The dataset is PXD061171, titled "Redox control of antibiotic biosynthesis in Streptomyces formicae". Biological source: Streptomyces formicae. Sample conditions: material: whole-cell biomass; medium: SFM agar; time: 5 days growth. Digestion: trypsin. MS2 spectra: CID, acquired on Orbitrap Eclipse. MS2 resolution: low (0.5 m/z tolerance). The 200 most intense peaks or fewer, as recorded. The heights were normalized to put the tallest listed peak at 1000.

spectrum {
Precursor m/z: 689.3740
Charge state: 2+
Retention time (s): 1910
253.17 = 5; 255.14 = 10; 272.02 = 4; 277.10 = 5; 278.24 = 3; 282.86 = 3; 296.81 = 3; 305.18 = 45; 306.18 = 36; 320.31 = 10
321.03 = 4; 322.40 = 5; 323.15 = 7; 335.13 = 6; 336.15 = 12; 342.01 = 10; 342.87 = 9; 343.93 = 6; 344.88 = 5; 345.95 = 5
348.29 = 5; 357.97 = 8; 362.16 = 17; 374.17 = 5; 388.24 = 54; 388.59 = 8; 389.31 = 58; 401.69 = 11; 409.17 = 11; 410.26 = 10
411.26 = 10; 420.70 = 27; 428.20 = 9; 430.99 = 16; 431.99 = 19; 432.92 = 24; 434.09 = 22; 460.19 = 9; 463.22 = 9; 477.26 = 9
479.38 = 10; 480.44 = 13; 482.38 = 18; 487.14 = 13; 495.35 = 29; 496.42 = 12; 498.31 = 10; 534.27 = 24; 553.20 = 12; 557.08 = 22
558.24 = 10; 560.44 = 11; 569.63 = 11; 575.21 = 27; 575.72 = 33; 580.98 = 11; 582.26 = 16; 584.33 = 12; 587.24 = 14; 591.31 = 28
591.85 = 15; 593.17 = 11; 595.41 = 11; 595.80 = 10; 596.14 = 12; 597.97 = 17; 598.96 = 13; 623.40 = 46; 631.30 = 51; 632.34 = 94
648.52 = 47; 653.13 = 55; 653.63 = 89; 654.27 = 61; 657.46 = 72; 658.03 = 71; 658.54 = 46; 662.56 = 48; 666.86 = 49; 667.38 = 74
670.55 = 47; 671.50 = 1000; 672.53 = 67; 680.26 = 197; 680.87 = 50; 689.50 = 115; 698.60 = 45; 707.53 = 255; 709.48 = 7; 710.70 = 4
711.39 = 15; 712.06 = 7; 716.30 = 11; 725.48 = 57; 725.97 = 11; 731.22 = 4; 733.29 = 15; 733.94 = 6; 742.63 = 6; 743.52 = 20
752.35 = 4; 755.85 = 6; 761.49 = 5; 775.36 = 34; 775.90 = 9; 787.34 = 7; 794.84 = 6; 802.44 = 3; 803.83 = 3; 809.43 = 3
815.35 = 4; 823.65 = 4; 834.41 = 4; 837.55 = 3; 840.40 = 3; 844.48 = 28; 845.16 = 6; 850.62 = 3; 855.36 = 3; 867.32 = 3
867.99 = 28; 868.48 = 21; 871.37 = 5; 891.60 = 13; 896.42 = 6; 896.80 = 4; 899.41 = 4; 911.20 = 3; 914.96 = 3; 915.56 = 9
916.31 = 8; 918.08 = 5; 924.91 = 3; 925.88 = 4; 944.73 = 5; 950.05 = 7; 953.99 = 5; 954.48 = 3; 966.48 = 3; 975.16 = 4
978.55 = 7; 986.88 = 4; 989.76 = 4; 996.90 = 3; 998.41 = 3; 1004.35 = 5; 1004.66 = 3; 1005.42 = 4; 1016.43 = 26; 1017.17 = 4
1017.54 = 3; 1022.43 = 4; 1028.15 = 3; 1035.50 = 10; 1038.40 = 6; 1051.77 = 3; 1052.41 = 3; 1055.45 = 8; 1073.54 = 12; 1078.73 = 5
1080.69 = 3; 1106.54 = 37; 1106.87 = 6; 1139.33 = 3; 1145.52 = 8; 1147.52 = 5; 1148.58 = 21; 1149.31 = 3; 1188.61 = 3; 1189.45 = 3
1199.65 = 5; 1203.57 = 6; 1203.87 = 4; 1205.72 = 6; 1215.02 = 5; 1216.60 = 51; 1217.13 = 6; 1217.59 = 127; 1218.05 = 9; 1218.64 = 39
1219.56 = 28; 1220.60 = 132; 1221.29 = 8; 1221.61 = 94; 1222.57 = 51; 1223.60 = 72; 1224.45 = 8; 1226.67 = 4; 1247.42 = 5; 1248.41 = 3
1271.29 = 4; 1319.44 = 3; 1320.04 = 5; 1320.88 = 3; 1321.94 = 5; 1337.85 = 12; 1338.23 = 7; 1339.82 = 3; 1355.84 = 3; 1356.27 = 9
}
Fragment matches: 534.27 (b3) | 591.31 (b4) | 662.56 (b5) | 680.26 (p-H2O(2+)) | 844.48 (y10) | 1016.43 (y12) | 1106.54 (b11)
Suggested sequence: [+304.2071]-GTAGAASASGAPR [highly likely, 90%]
PTMs: a TMTpro tag on the N-terminus; Molecular formula: C50[13C]7H97N17[15N]2O20; Intensity explained: 8%; Cleavages seen: 5 of 12; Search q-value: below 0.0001; Species: Streptomyces formicae; Measured neutral mass: 1376.733 Da